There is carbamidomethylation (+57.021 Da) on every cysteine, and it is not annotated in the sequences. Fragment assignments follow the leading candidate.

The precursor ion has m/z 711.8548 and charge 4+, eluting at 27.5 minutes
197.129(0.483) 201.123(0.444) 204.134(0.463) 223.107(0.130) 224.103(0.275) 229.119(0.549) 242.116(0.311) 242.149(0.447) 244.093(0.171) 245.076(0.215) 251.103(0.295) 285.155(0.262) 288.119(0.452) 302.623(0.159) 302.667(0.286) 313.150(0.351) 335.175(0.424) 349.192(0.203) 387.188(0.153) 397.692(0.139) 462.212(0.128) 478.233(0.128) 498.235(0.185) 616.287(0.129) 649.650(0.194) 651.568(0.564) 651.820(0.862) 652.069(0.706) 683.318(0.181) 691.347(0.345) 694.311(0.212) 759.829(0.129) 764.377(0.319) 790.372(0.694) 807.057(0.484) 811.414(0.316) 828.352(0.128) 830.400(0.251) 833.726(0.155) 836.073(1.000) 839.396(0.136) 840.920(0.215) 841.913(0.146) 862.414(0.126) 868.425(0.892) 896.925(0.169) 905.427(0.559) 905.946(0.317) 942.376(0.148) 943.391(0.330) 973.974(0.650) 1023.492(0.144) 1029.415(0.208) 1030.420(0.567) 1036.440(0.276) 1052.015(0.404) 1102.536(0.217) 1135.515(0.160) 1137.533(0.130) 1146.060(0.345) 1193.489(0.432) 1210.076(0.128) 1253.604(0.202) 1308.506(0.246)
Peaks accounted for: 197.129 is internal VP, 201.123 is internal VE-28, 204.134 is y2, 229.119 is internal VE, 242.149 is b3, 313.150 is internal PSGA, 335.175 is y3, 397.692 is y7-17^2, 498.235 is y4, 649.650 is y17^3, 651.568 is y25^4, 651.820 is y25^4 iso1, 652.069 is y25^4 iso2, 683.318 is y6, 691.347 is y12^2, 764.377 is y21^3, 807.057 is y23^3, 811.414 is y7, 836.073 is y24^3, 840.920 is y15^2, 868.425 is y25^3, 896.925 is y16-17^2, 905.427 is y16^2, 973.974 is y17^2, 1023.492 is y18^2, 1052.015 is y19^2, 1102.536 is y20^2, 1137.533 is y21-17^2, 1146.060 is y21^2, 1210.076 is y23^2, 1253.604 is y24^2
First choice: AAVPSGASTGVHEAVELRDADKNAYMGK
Probability correct: 99%
Calculated monoisotopic mass: 2843.3872 Da
Precursor error: +1.0 ppm
Explained intensity: 61%
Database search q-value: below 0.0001
Source protein: Enolase (EmuJ_000514200, A0A068Y6F2)
Residues: 33-60
Neutral mass: 2843.390 Da
Residues the ladder does not order: A1-V3, G6-A7, A14-E16, L17-D21, N23-A24, G27-K28
Probable co-eluting peptide: SAEVMDPSADWSK [z=2] - 288.119 is b3, 387.188 is b4, 790.372 is y7, 1036.440 is y9

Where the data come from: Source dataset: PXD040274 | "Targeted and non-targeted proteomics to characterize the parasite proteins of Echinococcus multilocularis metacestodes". The sample was taken from Echinococcus multilocularis. Recorded for this sample: material: metacestode vesicle tissue; method: nanoLC C18, Q Exactive, data-dependent label-free. Enzyme: trypsin. Fragmentation | HCD.